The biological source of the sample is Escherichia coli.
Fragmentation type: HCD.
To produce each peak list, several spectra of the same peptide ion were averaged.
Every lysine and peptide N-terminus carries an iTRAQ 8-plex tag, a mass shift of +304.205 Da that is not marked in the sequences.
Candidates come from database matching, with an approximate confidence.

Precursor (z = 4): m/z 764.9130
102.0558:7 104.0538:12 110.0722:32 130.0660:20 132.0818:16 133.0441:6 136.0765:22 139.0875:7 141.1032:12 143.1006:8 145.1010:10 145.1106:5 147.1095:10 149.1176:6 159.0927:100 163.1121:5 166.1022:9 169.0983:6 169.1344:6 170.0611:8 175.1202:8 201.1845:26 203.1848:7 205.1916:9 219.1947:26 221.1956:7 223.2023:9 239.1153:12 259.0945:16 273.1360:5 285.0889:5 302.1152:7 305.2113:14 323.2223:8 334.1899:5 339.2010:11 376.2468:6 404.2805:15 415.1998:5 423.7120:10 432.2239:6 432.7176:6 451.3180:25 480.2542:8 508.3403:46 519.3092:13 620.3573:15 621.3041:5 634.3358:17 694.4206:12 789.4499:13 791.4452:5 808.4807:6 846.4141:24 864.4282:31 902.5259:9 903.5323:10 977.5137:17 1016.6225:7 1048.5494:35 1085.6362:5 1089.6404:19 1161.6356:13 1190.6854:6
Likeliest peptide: VDDETLALWDAPVHTPALNWGK
Reliability: near certain, 99%
Formula: C126[13C]14H214N34[15N]2O40 | Matched intensity: 57% | Bond coverage: 12 of 21 | From protein: PEP-dependent dihydroxyacetone kinase, dihydroxyacetone-binding subunit DhaK (dhaK, P76015) | Stretches of unproven order: E4-T5, W9-H14, P16-N19
Annotation: imm(W) at 159.0927 | y2 at 508.3403 | b7 at 1048.5494 | imm(H) at 110.0722 | b5 at 864.4282 | y1 at 451.3180 | b5-H2O at 846.4141 | y7 at 1089.6404 | b6 at 977.5137 | b3 at 634.3358 | b1 at 404.2805 | tag ion at 305.2113 | b2 at 519.3092 | y12-NH3^2 at 789.4499 | b8 at 1161.6356 | internal HT at 239.1153 | y3 at 694.4206 | internal AP-CO at 141.1032 | y3-NH3^2 at 339.2010 | internal WD at 302.1152 | imm(E) at 102.0558 | y8 at 1190.6854 | internal AP at 169.0983 | internal LWD at 415.1998 | internal PVH at 334.1899